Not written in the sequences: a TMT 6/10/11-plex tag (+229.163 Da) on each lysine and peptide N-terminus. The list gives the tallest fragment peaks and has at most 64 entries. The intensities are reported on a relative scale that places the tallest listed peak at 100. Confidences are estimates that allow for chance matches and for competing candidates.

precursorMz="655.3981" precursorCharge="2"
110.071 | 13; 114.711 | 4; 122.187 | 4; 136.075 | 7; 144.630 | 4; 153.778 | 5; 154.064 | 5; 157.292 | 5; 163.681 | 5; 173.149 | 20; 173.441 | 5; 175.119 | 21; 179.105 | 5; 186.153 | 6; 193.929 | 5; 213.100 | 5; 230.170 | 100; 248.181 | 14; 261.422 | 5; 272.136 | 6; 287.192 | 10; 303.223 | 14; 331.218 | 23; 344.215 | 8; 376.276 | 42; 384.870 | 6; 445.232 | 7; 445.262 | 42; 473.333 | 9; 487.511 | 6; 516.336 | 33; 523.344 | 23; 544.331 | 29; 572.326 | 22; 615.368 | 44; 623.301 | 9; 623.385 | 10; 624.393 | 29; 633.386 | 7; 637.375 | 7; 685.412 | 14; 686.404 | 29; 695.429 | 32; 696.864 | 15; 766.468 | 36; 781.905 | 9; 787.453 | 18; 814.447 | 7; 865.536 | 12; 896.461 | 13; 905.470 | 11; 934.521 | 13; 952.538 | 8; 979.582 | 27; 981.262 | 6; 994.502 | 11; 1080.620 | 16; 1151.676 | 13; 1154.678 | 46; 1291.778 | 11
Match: TNVAATFK
Conf.: 0.99
Elemental formula: C54[13C]8H102N12[15N]2O16; Monoisotopic mass: 1308.7807 Da; Matched intensity: 56%; Backbone bonds with an ion: 7 of 7; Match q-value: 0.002; Protein's organism: Canis lupus; Measured neutral mass: 1308.782 Da; Residues the ladder does not order: none
Fragment matches: 230.170 intact tag, 615.368 b4, 445.262 b2, 376.276 y1, 766.468 y5, 516.336 a3, 695.429 y4, 686.404 b5, 544.331 b3, 624.393 y3, 979.582 y7, 523.344 y2, 331.218 b1, 787.453 b6, 303.223 a1, 934.521 b7, 865.536 y6

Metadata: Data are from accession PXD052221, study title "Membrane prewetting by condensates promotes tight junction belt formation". The material is from Canis lupus familiaris. Conditions of this sample: strain: MDCK-II. The digest was prepared with trypsin. Tandem mass spectra were obtained on Orbitrap Fusion Lumos.